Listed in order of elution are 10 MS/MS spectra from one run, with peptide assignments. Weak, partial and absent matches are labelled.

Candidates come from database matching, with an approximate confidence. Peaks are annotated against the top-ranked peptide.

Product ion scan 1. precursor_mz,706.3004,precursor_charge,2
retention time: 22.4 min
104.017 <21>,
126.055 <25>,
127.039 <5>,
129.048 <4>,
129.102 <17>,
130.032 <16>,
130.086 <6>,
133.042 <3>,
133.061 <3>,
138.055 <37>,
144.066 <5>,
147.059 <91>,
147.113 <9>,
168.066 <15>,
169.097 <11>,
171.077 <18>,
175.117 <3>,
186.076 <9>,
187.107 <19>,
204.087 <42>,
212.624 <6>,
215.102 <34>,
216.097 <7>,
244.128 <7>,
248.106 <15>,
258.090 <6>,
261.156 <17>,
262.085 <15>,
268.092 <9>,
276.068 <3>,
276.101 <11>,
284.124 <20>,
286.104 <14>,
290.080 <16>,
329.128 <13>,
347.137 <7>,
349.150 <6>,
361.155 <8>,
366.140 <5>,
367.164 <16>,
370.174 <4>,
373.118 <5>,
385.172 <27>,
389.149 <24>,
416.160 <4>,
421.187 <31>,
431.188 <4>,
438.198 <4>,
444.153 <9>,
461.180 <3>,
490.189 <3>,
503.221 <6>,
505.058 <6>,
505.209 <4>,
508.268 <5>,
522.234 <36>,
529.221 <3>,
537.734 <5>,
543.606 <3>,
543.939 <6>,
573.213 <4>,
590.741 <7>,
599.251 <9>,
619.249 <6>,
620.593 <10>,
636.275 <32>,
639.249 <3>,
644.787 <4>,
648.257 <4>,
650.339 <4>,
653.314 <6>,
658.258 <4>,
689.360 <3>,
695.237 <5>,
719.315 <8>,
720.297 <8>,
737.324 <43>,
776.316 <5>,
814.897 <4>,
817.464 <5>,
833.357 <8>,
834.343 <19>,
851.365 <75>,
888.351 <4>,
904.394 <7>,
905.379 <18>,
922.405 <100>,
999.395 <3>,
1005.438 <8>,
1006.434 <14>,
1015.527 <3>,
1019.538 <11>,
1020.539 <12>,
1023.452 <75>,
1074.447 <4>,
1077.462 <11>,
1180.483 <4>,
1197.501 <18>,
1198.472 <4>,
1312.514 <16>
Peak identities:
y1-H2O+: 129.10
y1-NH3+: 130.09
imm. C(cam): 133.04
y1+: 147.11
a2+: 187.11
b2+: 215.10
int. NT: 216.10
y2-NH3+: 244.13
int. C(+71.04)T-CO: 248.11
int. C(+71.04)T-H2O: 258.09
y2+: 261.16
int. TC(+57.02): 262.09
int. C(+71.04)T: 276.10
int. DC(+71.04): 290.08
int. C(+71.04)TA-H2O: 329.13
int. C(+71.04)TA: 347.14
a3+: 361.16
b3+: 389.15
y3+: 421.19
int. NTNT: 431.19
int. C(+71.04)TAN: 461.18
y9-H2O++: 503.22
y4-NH3+: 505.21
y4+: 522.23
y10-NH3++: 590.74
y10++: 599.25
y5-NH3+: 619.25
y5+: 636.28
y11-NH3++: 648.26
b6-NH3+: 658.26
y6-H2O+: 719.32
y6-NH3+: 720.30
y6+: 737.32
b7+: 776.32
y7-H2O+: 833.36
y7-NH3+: 834.34
y7+: 851.37
y8-H2O+: 904.39
y8-NH3+: 905.38
y8+: 922.41
y9-H2O+: 1005.44
y9-NH3+: 1006.43
y9+: 1023.45
y10-NH3+: 1180.48
y10+: 1197.50
y11+: 1312.51
Candidate: VDC(+71.04)TANTNTC(+57.02)NK (prob. 90%)

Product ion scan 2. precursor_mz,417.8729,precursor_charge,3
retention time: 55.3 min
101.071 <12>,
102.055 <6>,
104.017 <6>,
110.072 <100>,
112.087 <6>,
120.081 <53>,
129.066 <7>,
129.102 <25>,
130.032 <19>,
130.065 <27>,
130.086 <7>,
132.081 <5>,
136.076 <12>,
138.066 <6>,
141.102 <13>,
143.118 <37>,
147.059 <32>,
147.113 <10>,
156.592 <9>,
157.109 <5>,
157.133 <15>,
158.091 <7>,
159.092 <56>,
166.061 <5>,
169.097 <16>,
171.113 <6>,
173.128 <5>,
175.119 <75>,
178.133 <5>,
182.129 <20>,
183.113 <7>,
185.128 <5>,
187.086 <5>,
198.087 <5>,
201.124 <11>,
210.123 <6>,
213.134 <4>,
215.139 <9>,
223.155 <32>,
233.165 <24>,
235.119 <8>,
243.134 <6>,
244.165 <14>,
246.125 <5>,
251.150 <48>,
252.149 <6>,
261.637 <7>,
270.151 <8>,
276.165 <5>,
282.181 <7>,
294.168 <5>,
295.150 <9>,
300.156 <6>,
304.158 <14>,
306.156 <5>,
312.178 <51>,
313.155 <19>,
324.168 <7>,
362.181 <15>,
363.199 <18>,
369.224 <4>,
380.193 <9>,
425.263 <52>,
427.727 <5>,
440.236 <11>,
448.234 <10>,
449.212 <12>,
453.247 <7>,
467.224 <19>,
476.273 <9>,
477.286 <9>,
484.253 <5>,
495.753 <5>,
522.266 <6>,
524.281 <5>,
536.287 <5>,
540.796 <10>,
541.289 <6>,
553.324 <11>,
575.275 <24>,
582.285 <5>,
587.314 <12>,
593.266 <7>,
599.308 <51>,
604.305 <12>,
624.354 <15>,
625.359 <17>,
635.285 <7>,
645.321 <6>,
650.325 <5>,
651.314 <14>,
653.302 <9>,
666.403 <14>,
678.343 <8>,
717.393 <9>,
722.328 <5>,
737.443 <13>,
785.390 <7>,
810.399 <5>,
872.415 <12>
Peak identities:
imm. E: 102.06
imm. H: 110.07
imm. R-NH3: 112.09
y2++: 156.59
y1-H2O+: 157.11
y1-NH3+: 158.09
imm. W: 159.09
y1+: 175.12
y3++: 213.13
int. LE-CO: 215.14
a2+: 223.16
int. LE: 243.13
b2+: 251.15
y2-H2O+: 294.17
y2-NH3+: 295.15
y4++: 300.16
y2+: 312.18
b3-H2O+: 362.18
b3+: 380.19
y3+: 425.26
b4-H2O+: 449.21
b4+: 467.22
y4-NH3+: 582.29
y4+: 599.31
b5+: 653.30
y5+: 785.39
y6+: 872.42
Candidate: HLESWC(+71.04)IHR (prob. 90%)

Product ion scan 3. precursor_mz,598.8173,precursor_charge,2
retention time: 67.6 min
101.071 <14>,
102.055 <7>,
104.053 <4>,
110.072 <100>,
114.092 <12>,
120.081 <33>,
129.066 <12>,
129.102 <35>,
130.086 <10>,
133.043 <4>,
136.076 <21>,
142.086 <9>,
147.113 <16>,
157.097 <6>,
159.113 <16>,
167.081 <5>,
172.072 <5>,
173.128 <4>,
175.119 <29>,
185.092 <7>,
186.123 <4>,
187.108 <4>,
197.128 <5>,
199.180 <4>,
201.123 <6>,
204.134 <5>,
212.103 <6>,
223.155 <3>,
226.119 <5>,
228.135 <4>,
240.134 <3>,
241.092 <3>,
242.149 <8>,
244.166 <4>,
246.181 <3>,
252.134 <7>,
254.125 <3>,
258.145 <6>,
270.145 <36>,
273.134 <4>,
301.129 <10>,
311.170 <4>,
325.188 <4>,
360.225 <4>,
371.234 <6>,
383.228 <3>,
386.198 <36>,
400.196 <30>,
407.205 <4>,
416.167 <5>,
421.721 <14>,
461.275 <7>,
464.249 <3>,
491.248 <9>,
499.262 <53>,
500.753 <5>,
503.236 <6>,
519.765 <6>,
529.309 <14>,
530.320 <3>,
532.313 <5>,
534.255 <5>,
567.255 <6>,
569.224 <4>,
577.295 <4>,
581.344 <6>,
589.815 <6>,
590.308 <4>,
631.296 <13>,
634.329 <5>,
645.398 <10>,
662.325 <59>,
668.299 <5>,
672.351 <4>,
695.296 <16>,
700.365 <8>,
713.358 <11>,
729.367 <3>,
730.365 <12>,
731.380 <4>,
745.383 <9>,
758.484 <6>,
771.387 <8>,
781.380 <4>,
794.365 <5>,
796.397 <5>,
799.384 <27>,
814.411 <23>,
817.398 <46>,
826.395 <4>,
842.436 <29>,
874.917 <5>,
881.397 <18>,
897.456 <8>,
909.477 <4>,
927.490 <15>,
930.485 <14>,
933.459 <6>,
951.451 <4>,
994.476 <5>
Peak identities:
imm. Q: 101.07
imm. H: 110.07
a1+: 114.09
y1-H2O+: 129.10
y1-NH3+: 130.09
b1+: 142.09
y1+: 147.11
a2+: 242.15
y2+: 246.18
b2-H2O+: 252.13
b2+: 270.15
y3+: 360.23
b3+: 383.23
y4+: 461.28
y8++: 464.25
y9-NH3++: 519.77
parent-H2O++: 589.82
parent-NH3++: 590.31
y6+: 713.36
y7-H2O+: 796.40
y7+: 814.41
y8-H2O+: 909.48
y8+: 927.49
b8+: 951.45
Candidate: (+27.99)-IQLTDHTNVK (prob. 85%)

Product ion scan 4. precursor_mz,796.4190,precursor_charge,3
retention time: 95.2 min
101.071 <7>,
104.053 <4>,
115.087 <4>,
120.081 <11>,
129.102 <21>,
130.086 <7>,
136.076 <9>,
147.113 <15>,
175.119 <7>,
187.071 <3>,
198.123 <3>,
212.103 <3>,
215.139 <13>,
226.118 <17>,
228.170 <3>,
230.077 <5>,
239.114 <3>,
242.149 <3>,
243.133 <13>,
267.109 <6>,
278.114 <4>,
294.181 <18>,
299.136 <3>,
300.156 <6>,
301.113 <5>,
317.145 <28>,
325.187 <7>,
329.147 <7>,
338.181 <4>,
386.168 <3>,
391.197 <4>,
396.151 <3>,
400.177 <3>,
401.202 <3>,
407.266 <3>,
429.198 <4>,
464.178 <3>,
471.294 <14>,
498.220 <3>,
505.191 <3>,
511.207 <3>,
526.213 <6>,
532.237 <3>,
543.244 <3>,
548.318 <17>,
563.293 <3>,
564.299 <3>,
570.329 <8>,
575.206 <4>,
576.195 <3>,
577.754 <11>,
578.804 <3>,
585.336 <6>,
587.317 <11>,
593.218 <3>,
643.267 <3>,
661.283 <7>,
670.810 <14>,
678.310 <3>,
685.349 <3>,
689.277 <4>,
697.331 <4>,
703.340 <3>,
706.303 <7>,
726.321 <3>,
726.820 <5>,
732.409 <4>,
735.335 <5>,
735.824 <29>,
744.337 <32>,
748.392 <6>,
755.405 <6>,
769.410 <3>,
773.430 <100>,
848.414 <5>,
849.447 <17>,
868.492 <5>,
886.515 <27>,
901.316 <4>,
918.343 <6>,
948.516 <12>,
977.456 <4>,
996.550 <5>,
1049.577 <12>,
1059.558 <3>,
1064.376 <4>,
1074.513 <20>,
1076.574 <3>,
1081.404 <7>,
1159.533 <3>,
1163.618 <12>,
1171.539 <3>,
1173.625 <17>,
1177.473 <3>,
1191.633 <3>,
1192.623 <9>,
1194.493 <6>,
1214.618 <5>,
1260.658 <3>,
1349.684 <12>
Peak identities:
imm. Q: 101.07
imm. M: 104.05
y1-H2O+: 129.10
y1-NH3+: 130.09
imm. Y: 136.08
y1+: 147.11
b2+: 228.17
y4+: 471.29
b10++: 564.30
y10-NH3++: 578.80
y5+: 585.34
y10++: 587.32
y6+: 748.39
b7+: 755.41
y7+: 849.45
b8+: 868.49
y8+: 948.52
b9+: 996.55
y9+: 1076.57
y10+: 1173.63
b11+: 1214.62
y11+: 1260.66
Candidate: VKQN(+0.98)GNLLQMSPQVTYNPNLK (prob. 70%) / VKQNGN(+0.98)LLQMSPQVTYNPNLK (prob. 20%)
The doubt is over which residue is modified.

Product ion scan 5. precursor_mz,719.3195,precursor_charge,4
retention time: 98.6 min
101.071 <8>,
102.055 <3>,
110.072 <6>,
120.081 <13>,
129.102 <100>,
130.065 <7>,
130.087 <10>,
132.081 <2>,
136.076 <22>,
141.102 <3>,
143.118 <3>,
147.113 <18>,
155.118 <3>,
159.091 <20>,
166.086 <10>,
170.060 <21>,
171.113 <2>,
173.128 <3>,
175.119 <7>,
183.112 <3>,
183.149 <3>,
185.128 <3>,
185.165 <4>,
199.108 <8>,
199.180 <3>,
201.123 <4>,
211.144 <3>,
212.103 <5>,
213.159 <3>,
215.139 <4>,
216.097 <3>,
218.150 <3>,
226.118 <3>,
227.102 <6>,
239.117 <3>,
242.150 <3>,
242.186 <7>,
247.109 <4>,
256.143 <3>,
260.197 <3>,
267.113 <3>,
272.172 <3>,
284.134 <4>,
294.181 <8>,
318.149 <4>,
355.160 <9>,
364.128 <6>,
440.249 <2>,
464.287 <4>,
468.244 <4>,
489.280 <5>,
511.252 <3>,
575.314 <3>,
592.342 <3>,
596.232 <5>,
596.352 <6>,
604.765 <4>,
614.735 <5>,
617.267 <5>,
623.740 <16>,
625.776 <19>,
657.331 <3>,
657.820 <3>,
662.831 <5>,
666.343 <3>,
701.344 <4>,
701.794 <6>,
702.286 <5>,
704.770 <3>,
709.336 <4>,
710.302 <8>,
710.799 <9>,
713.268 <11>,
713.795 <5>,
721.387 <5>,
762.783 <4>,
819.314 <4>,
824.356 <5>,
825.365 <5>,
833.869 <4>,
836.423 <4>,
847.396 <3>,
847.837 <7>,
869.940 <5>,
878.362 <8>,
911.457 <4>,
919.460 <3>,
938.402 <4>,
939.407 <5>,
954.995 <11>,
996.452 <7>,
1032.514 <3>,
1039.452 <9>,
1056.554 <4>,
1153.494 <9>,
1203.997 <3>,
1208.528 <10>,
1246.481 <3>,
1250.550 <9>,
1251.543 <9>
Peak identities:
imm. Q: 101.07
imm. E: 102.06
imm. F: 120.08
y1-H2O+: 129.10
y1-NH3+: 130.09
imm. Y: 136.08
y1+: 147.11
int. GAI: 242.15
b2+: 242.19
y2+: 294.18
int. PEGA: 355.16
y4+: 464.29
int. PEGAI: 468.24
y5-NH3+: 575.31
y5+: 592.34
y10++: 604.77
y6+: 721.39
y12++: 762.78
y13++: 819.31
b15-NH3++: 825.37
b15++: 833.87
y7+: 836.42
y14++: 847.84
y8+: 996.45
y21++: 1204.00
y10+: 1208.53
Candidate: IKPEGAIQNNDGLYDPDC(+57.02)DEQGLFK, carrying a calcium ion in place of two protons (+37.947 Da) at an undetermined site (prob. 90%)

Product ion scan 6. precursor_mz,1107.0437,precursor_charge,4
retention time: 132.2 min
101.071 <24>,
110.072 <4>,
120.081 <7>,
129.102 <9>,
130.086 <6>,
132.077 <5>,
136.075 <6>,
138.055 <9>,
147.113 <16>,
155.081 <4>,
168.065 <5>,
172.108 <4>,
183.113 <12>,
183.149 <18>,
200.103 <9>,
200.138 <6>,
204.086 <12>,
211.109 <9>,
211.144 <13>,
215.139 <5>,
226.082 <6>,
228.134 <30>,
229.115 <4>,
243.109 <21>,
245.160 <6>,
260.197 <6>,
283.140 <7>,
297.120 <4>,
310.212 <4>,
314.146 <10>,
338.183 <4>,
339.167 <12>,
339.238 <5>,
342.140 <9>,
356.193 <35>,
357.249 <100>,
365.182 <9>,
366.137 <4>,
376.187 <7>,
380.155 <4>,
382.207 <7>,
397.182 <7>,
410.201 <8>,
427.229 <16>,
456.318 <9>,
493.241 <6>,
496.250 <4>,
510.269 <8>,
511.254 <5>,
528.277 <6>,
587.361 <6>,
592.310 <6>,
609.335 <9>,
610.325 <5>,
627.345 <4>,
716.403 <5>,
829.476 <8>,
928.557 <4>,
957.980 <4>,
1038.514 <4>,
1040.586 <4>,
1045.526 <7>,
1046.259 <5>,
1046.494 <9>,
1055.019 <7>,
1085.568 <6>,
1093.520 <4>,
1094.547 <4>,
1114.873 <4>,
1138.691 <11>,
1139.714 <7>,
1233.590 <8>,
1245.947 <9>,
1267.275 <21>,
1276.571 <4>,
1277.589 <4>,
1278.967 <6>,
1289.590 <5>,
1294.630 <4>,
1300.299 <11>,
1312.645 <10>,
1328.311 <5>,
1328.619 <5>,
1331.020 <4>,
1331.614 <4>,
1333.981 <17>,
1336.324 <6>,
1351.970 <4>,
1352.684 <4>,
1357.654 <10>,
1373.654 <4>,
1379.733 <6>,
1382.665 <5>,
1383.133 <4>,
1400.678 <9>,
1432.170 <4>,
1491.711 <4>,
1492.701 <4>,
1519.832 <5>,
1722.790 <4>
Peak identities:
imm. Q: 101.07
imm. H: 110.07
imm. F: 120.08
y1-H2O+: 129.10
y1-NH3+: 130.09
imm. Y: 136.08
y1+: 147.11
int. PG: 155.08
int. QA-CO: 172.11
int. PI-CO: 183.15
int. QA: 200.10
a2+: 200.14
b2-NH3+: 211.11
int. PI: 211.14
b2+: 228.13
int. NQ: 243.11
y2+: 260.20
int. PIV: 310.21
int. NQA: 314.15
b3-H2O+: 338.18
b3-NH3+: 339.17
y3-H2O+: 339.24
b3+: 356.19
y3+: 357.25
b4-NH3+: 410.20
b4+: 427.23
y4+: 456.32
b5-H2O+: 510.27
b5-NH3+: 511.25
b5+: 528.28
y5+: 587.36
b6-H2O+: 609.34
b6-NH3+: 610.33
b6+: 627.35
y6+: 716.40
y8+: 928.56
b10+: 1085.57
y10+: 1138.69
y13+: 1519.83
Candidate: LNQATVTSNRPGLFYGQC(+57.02)SEIC(+71.04)GSNHSFM(+15.99)PIVLEMVPLK (prob. 30%)

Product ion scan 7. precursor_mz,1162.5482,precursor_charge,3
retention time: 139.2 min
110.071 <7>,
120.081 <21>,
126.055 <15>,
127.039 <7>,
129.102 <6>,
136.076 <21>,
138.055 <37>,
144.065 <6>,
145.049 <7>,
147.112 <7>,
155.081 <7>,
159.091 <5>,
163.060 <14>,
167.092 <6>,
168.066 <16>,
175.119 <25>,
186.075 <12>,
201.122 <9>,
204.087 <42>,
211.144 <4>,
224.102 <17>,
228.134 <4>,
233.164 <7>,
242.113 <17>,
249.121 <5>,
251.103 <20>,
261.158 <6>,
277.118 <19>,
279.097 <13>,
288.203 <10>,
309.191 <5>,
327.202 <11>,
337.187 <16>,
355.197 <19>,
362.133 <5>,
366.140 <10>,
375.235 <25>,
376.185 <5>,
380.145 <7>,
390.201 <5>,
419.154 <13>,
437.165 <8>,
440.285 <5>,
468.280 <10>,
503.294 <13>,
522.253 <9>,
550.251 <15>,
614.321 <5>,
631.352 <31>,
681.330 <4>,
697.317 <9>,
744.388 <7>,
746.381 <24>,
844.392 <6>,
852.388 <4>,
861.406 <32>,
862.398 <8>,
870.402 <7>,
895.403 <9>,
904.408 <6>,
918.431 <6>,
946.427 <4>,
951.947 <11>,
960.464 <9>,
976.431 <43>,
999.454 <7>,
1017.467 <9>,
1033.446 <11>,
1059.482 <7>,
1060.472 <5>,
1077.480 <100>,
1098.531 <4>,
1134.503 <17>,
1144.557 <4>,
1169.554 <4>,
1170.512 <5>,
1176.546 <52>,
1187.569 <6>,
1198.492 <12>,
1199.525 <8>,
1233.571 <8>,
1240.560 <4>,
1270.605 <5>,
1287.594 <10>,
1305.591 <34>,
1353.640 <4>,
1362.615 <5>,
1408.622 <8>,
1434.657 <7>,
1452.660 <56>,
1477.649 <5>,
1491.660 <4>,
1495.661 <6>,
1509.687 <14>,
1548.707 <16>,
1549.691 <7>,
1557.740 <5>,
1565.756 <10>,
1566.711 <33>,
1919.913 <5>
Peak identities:
imm. H: 110.07
imm. F: 120.08
imm. Y: 136.08
int. PG: 155.08
y1+: 175.12
int. LS: 201.12
int. PL: 211.14
int. PGS-H2O: 224.10
int. LF-CO: 233.16
int. PGS: 242.11
int. FE-CO: 249.12
a2+: 251.10
int. LF: 261.16
int. FE: 277.12
b2+: 279.10
y2+: 288.20
int. PGSL: 355.20
b3-H2O+: 362.13
y3+: 375.24
int. FEV: 376.19
b3+: 380.15
int. IFE: 390.20
b4-H2O+: 419.15
b4+: 437.17
int. PGSLI: 468.28
y4+: 503.29
a5+: 522.25
b5+: 550.25
y5-NH3+: 614.32
y5+: 631.35
b6+: 697.32
y6+: 746.38
b7+: 844.39
y7+: 861.41
b16-H2O++: 895.40
b16++: 904.41
b17-H2O++: 951.95
y17++: 960.46
y8+: 976.43
y9-H2O+: 1059.48
y9+: 1077.48
y10+: 1176.55
b9+: 1198.49
y11-H2O+: 1287.59
y11+: 1305.59
b11+: 1408.62
y12-H2O+: 1434.66
y12+: 1452.66
b12-H2O+: 1477.65
b12+: 1495.66
b13-H2O+: 1548.71
y13+: 1565.76
b13+: 1566.71
y17+: 1919.91
Candidate: DYTGLFFC(+57.02)H(+57.02)PLSAPGSLIFEVTDDDQQSLR (prob. 75%)

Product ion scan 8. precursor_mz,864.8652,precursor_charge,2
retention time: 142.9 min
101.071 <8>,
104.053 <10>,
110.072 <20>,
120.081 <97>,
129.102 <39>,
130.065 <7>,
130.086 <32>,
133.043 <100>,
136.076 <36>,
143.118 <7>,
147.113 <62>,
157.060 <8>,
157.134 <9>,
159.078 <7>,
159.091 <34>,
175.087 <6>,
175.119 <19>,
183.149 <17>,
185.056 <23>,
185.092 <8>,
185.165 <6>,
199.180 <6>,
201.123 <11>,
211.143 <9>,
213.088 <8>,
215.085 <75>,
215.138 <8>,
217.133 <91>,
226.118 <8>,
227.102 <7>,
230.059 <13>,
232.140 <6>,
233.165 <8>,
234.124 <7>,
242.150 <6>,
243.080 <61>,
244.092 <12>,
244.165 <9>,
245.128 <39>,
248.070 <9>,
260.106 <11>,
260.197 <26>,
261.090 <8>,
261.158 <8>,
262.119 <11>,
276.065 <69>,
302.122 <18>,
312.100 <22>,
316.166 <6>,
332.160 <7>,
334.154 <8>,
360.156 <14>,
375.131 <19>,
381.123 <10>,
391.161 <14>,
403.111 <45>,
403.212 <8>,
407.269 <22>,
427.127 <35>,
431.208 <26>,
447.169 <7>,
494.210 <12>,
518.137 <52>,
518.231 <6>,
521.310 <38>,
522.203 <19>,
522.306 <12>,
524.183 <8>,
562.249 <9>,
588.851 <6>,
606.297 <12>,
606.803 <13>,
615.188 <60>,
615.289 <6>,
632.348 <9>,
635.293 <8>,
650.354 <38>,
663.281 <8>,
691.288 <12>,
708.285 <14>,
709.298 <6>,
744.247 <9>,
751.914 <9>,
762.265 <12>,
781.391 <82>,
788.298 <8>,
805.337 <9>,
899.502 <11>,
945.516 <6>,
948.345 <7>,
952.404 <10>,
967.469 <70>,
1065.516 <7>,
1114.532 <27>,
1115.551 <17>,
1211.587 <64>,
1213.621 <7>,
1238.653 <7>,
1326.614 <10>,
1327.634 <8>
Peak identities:
imm. M: 104.05
imm. F: 120.08
y1-H2O+: 129.10
y1-NH3+: 130.09
imm. C(cam): 133.04
y1+: 147.11
imm. W: 159.09
int. DP-CO: 185.09
int. DP: 213.09
a2+: 215.09
int. PF-CO: 217.13
int. FI-CO: 233.17
int. NF-CO: 234.12
b2+: 243.08
int. EN: 244.09
int. PF: 245.13
int. C(+57.02)D-CO: 248.07
int. VC(+57.02): 260.11
y2+: 260.20
int. ME: 261.09
int. FI: 261.16
int. NF: 262.12
int. C(+57.02)D: 276.07
int. FW: 334.15
int. DPF: 360.16
int. VC(+57.02)D: 375.13
int. ENF: 391.16
b3+: 403.11
y3+: 407.27
int. PFW: 431.21
int. WME: 447.17
b4+: 518.14
y4+: 521.31
int. MENF: 522.20
int. PFWM: 562.25
y9++: 606.30
y9++ isotope: 606.80
b5+: 615.19
y5-H2O+: 632.35
y5+: 650.35
int. PFWME: 691.29
b6-H2O+: 744.25
b6+: 762.27
y6+: 781.39
int. PFWMEN: 805.34
b7+: 948.35
y7+: 967.47
y8+: 1114.53
y9+: 1211.59
y10+: 1326.61
Candidate: C(+39.99)VC(+57.02)DPFWMENFIK (prob. 75%)

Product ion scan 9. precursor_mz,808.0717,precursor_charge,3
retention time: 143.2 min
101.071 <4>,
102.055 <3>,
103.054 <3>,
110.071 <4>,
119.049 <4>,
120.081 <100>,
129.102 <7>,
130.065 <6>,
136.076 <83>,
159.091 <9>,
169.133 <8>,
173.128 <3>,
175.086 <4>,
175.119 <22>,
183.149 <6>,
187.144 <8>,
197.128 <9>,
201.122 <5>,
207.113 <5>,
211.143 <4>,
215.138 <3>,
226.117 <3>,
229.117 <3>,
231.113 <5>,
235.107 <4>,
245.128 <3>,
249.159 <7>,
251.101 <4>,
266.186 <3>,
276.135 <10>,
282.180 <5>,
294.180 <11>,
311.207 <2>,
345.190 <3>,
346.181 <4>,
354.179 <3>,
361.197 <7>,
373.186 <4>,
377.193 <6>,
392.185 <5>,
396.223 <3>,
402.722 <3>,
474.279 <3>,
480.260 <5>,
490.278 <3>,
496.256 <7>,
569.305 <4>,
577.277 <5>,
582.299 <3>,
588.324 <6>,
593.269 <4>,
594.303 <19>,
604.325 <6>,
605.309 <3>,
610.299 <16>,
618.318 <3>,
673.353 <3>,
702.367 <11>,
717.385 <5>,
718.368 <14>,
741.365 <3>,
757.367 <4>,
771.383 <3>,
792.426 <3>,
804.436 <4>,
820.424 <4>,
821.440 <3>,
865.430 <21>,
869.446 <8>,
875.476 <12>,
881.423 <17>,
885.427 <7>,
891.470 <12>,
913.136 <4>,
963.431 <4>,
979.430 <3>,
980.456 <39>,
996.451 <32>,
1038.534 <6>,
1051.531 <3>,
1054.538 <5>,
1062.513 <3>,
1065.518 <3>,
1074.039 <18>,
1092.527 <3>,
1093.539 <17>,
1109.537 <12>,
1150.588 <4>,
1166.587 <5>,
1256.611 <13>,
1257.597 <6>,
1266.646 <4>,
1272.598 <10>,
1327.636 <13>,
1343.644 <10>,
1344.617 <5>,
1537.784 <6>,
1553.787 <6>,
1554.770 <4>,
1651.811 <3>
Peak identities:
a2+: 101.07
imm. F: 120.08
imm. Y: 136.08
imm. W: 159.09
int. PV-CO: 169.13
y1+: 175.12
int. PL-CO: 183.15
int. PV: 197.13
int. LD-CO: 201.12
int. AY-CO: 207.11
int. PL: 211.14
int. LD: 229.12
int. AY: 235.11
int. FP: 245.13
b3+: 276.14
int. PLA: 282.18
int. PPV: 294.18
a4+: 345.19
y2+: 361.20
b4+: 373.19
int. NPLA: 396.22
y3+: 474.28
int. PPVW(+15.99): 496.26
b6+: 569.31
y4+: 588.32
int. PPVW(+15.99)N: 610.30
int. PLAYLD: 673.35
y5+: 702.37
b7+: 771.38
y6+: 865.43
b8+: 885.43
y7-NH3+: 963.43
y7+: 980.46
y17-NH3++: 1065.52
y17++: 1074.04
y8+: 1093.54
b11+: 1166.59
y9+: 1256.61
y10+: 1327.64
y12+: 1537.78
y13+: 1651.81
Candidate: GAFPPVW(+15.99)NPLAYLDYNNLWR (prob. 70%)

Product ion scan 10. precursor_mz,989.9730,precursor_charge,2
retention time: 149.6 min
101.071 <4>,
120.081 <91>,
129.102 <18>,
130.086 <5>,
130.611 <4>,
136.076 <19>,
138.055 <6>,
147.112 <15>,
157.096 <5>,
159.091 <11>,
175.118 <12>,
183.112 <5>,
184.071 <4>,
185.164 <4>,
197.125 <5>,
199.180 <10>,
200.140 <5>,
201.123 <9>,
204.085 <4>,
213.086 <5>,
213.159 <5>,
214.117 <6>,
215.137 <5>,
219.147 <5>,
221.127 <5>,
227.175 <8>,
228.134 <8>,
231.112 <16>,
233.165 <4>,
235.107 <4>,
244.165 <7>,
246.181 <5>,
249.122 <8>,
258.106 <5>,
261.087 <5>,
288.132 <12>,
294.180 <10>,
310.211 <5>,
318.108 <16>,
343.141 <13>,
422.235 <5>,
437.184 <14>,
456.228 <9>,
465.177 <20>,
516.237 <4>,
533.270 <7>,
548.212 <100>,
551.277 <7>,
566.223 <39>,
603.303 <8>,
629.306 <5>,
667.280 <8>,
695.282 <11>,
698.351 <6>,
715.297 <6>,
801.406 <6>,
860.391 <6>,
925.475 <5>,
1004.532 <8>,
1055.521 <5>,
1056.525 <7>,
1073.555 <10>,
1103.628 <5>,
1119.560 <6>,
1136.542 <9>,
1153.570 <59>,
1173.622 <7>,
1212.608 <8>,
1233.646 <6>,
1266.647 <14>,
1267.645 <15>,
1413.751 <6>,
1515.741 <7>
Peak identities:
imm. Q: 101.07
imm. F: 120.08
y1-H2O+: 129.10
y1-NH3+: 130.09
imm. Y: 136.08
y1+: 147.11
int. NL-CO: 200.14
int. FT-CO: 221.13
int. NL: 228.13
int. FT-H2O: 231.11
int. FT: 249.12
int. EQ: 258.11
b2+: 261.09
y2+: 294.18
b3+: 318.11
int. PMN: 343.14
y3+: 422.24
a4+: 437.18
int. LPMN: 456.23
b4+: 465.18
y4-H2O+: 533.27
b5-H2O+: 548.21
y4+: 551.28
b5+: 566.22
b6-H2O+: 695.28
y5+: 698.35
y7+: 925.48
y8+: 1056.53
y9-NH3+: 1136.54
y9+: 1153.57
y10+: 1266.65
y10+ isotope: 1267.65
Candidate: YN(-17.03)GFTFLPMNLFEQFK (prob. 70%)

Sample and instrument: organism=Mus musculus. Conditions of this sample: genotype: wild type; material: intestine; extract: integral membrane fraction (carbonate-extracted); time: adult. Enzyme used for proteolysis: trypsin.